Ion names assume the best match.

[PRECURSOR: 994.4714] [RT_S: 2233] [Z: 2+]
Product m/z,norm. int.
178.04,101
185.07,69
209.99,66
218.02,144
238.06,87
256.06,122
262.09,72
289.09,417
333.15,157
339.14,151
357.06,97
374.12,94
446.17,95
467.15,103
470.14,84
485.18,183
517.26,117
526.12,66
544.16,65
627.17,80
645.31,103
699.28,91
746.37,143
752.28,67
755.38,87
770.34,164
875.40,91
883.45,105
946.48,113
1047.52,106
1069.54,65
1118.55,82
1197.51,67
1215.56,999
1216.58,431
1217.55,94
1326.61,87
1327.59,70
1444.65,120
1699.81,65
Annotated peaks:
y2 +DK: 262.09
y3 +A: 333.15
y4 +I: 446.17
y5 +A: 517.26
y7 +TQ: 746.37
y8 +E: 875.40
y9 +A: 946.48
y10 +T: 1047.52
y11 +A: 1118.55
y12 +P: 1215.56
y14 +TQ: 1444.65
y17 +PSA: 1699.81
b2 +C[Carbamidomethyl]G: 218.02
b3 +A: 289.09
b6 +PSA: 544.16
y12-H2O: 1197.51
b6-H2O: 526.12
b7-H2O: 627.17
b8-H2O: 755.38
y6 or b7: 645.31
y13-NH3 or b14-NH3: 1326.61
y12 isotope: 1216.58
First choice: C[Carbamidomethyl]GAPSATQPATAETQAIADK [very strong]
Calculated mass: 1986.9317 Da | Precursor mass error: -1.7 ppm | Share of listed intensity explained: 67% | Backbone bonds with an ion: 13 of 19 | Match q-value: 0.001 | Observed mass: 1986.928 Da | Cleavage: one end was not made by the enzyme | Residues whose order the peaks leave open: C1-G2, P4-A6, T7-Q8, T14-Q15, D19-K20

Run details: Peptides were generated by digestion with trypsin. These are HCD spectra. Fragment tolerance: 0.5 m/z.